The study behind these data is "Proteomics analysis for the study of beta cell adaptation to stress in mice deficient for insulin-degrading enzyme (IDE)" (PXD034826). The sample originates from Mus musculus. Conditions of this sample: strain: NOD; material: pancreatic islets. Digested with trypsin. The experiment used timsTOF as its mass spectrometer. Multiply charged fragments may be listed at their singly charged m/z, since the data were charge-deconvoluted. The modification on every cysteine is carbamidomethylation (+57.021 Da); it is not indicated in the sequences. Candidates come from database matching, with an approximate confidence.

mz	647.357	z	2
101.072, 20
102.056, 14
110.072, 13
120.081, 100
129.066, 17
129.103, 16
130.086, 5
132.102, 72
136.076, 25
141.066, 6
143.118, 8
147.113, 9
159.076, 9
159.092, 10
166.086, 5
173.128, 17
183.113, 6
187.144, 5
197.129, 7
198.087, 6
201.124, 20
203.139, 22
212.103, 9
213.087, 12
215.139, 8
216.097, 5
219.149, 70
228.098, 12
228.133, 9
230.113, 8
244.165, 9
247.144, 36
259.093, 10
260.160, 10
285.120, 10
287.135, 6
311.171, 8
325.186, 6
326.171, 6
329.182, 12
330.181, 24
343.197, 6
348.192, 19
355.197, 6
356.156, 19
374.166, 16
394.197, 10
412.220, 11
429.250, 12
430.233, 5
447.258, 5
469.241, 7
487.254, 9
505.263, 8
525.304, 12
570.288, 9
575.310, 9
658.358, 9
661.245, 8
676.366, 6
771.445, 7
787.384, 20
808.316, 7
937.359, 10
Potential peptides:
- FVTVQTISGTGAL, probability 0.99
Chemical formula: C58H96N14O19; Calculated monoisotopic mass: 1292.6976 Da; Intensity explained: 66%; Cleavages seen: 8 of 12; Protein match: Aspartate aminotransferase, mitochondrial (Got2, P05202); Protein positions: 126-138; Species: Mus musculus; Precursor neutral mass: 1292.699 Da; Specificity: one end was not made by the enzyme; Order taken from the database: F1-V2, Q5-T6, S8-T10
What each peak is: 101.072 immonium Q; 120.081 immonium F; 129.066 internal GA; 132.102 y1; 141.066 internal GT-H2O; 159.076 internal GT; 173.128 internal VT-CO; 183.113 internal VT-H2O; 187.144 internal TI-CO; 197.129 internal TI-H2O; 198.087 internal GTG-H2O; 201.124 internal VT; 203.139 y2; 212.103 internal QT-H2O; 215.139 internal TI; 216.097 internal GTG; 219.149 a2; 228.133 internal VQ; 230.113 internal QT; 247.144 b2; 260.160 y3; 287.135 internal GTGA; 311.171 internal TVQ-H2O; 329.182 internal TVQ; 330.181 b3-H2O; 343.197 y4-H2O; 348.192 b3; 429.250 b4-H2O; 430.233 internal TVQT; 447.258 b4; 487.254 y6-H2O; 505.263 y6; 658.358 b6-H2O; 676.366 b6; 771.445 b7-H2O